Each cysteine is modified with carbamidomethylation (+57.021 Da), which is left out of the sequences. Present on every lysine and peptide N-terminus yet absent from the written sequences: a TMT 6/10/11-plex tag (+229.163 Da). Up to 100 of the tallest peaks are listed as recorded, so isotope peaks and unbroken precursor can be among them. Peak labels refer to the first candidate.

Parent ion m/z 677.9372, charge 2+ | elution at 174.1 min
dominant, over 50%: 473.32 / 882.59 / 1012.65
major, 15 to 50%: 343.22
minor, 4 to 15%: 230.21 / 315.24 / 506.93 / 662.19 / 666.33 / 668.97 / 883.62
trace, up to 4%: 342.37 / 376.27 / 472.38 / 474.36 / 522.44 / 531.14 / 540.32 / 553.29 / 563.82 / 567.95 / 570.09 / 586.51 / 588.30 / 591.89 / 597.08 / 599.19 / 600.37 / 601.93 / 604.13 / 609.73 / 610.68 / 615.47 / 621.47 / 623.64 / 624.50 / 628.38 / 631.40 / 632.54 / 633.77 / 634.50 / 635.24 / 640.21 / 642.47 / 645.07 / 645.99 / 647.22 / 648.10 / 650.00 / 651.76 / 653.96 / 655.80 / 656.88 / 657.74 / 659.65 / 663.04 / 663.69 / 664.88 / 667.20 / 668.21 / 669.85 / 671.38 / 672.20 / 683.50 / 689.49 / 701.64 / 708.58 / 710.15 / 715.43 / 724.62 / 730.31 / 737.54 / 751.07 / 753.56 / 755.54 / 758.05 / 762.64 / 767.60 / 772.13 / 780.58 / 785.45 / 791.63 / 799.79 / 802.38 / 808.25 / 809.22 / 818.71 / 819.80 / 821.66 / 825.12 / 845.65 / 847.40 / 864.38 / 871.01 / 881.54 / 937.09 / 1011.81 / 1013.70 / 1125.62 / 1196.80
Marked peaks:
y1 +K	376.27
y2 +P	473.32
y3 +D	588.30
y4 +T	689.49
y5 +L	802.38
y7 +PL	1012.65
y7(2+)	506.93
b1 +I	343.22
b4 +PLL	666.33
b6 +TD	882.59
a1	315.24
parent-H2O(2+)	668.97
y2 13C	474.36
b4 13C	667.20
b6 13C	883.62
y7 13C	1013.70
Assignment: IPLLTDPK, probability 99%
Calculated mass: 1353.8637 Da
Explained intensity: 67%
Peptide ends: one end was not made by the enzyme
Order not shown by the fragments: P2-L3

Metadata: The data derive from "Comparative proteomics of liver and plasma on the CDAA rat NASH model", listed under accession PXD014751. The specimen is from Rattus norvegicus. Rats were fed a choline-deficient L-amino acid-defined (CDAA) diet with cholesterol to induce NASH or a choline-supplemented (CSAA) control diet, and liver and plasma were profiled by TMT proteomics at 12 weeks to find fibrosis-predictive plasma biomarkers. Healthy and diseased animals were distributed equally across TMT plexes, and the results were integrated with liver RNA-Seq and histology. Sample details: strain: Han Wistar (RjHan:WI); time: 12 weeks on diet; diet: CDAA and CSAA animals mixed in one TMT plex. The proteins underwent trypsin digestion. Peptides were fragmented with CID and the spectra were recorded on Orbitrap Fusion Lumos. MS2 resolution: low (0.5 m/z tolerance).